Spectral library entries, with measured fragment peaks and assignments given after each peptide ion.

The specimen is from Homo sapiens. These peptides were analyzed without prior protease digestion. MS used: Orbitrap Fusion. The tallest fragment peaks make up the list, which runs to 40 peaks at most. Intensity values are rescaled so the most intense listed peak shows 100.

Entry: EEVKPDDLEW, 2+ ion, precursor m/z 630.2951
102.05, 10 <a1>
129.10, 20
136.08, 4
146.06, 5
159.09, 15 <imm. W>
173.44, 4
188.07, 100
189.09, 5
205.10, 30 <y1>
217.08, 14
228.17, 5
231.10, 6 <a2>
259.09, 12 <b2>
259.12, 5
270.12, 7
316.13, 17 <y2-H2O>
328.11, 19 <internal-PDD>
330.17, 6 <a3>
358.16, 4 <b3>
413.20, 8
441.20, 16 <internal-PDDL>
542.25, 6
569.29, 12
570.24, 24 <internal-PDDLE>
597.29, 5
649.30, 5
680.33, 9 <b6-H2O>
698.34, 19 <b6>
752.38, 8
777.34, 4
795.35, 17 <b7-H2O>
797.41, 5
813.36, 23 <b7>
816.38, 7
880.45, 4
898.45, 8 <a8>
908.44, 6 <b8-H2O>
926.45, 9 <b8>
1037.48, 5 <b9-H2O>
1055.49, 8 <b9>
Certainty: near certain